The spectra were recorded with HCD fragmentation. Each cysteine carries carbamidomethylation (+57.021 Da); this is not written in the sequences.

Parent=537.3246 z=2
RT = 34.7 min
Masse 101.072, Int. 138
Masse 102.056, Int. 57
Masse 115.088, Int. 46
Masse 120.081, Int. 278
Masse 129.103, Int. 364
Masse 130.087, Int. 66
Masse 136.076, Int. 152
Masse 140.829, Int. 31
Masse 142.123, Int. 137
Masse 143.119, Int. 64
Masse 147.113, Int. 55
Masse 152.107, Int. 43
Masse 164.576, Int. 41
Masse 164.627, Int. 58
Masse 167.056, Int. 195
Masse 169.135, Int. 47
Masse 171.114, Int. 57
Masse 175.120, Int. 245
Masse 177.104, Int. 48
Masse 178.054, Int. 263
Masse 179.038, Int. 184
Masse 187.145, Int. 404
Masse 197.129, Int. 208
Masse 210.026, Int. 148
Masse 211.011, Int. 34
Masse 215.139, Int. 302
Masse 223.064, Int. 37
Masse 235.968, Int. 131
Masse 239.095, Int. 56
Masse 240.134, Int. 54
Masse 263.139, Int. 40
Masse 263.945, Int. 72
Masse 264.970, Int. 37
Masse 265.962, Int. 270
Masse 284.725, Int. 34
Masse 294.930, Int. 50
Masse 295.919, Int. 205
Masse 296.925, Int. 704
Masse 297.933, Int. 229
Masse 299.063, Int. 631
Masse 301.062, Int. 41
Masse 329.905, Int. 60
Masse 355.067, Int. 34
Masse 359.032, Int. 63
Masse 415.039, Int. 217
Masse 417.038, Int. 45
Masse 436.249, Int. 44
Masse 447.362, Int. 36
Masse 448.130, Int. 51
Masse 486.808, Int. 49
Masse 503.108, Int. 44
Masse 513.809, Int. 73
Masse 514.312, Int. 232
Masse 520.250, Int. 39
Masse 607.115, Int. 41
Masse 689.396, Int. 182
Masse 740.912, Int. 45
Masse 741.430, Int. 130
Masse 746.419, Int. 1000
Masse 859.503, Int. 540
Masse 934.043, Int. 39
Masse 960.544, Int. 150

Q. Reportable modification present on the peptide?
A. Negative.

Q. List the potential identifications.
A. LTLGWSKLR
Certainty: fairly confident, 90%
Not ruled out: none found

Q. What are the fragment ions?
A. y1 = 175.120, a2 = 187.145, b2-H2O = 197.129, b2 = 215.139, y5 = 689.396, y6 = 746.419, y7 = 859.503, y8 = 960.544

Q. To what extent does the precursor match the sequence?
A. The m/z calculates to 537.3269, so the error is -4.3 ppm.

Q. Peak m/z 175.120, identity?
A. The ion y1 gives the peak at m/z 175.120; it corresponds to the last residue (R), charge 1+.